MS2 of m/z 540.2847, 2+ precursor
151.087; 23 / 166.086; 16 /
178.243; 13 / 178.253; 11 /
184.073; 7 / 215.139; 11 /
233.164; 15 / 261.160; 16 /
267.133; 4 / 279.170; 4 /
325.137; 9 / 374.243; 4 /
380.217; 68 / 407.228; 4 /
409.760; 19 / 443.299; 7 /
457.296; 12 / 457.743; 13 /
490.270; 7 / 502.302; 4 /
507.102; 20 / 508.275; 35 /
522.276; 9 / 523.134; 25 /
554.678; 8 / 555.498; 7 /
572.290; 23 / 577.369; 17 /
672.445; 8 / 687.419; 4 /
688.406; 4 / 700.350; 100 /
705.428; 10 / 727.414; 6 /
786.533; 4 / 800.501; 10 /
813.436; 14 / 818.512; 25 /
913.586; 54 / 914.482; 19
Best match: VETELQLTF
Est. probability: 0.99
Could also be: nothing close
Modified residues: none
Calculated mass: 1078.5546 Da
Error: +0.2 ppm
Intensity explained: 44%
Bond coverage: 4 of 8
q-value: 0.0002
Source protein: Phosphofurin acidic cluster sorting protein 1 (PACS1, Q6VY07)
Protein's organism: Homo sapiens
Peak assignments:
151.087; 23 "none" / 166.086; 16 "y1" /
178.243; 13 "none" / 178.253; 11 "none" /
184.073; 7 "none" / 215.139; 11 "int. LT" /
233.164; 15 "none" / 261.160; 16 "none" /
267.133; 4 "y2" / 279.170; 4 "none" /
325.137; 9 "none" / 374.243; 4 "none" /
380.217; 68 "y3" / 407.228; 4 "none" /
409.760; 19 "none" / 443.299; 7 "none" /
457.296; 12 "none" / 457.743; 13 "none" /
490.270; 7 "y4-H2O" / 502.302; 4 "none" /
507.102; 20 "none" / 508.275; 35 "y4" /
522.276; 9 "none" / 523.134; 25 "none" /
554.678; 8 "none" / 555.498; 7 "none" /
572.290; 23 "b5" / 577.369; 17 "none" /
672.445; 8 "none" / 687.419; 4 "none" /
688.406; 4 "none" / 700.350; 100 "b6" /
705.428; 10 "none" / 727.414; 6 "none" /
786.533; 4 "none" / 800.501; 10 "none" /
813.436; 14 "b7" / 818.512; 25 "none" /
913.586; 54 "none" / 914.482; 19 "b8"
Further peaks fit a co-eluting peptide: LFIQGKLLF/2 at m/z 539.84, with b2 261.160, y2 279.170, b3 374.243, b4 502.302, y5 577.369, b6 687.419, y6 705.428, b7 800.501, y7 818.512, b8 913.586

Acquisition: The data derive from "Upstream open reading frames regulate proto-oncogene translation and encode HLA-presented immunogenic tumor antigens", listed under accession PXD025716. Derived from Homo sapiens. Sample details: material: CD34-enriched hematopoietic progenitor cells from mobilized blood; clinical group: benign (no hematological malignancy); extract: HLA class I peptides (W6/32 immunoaffinity); method: nano-LC-MS/MS, Orbitrap Fusion Lumos, CID, positive. The workflow contained no protease digestion step. Fragmentation used: CID.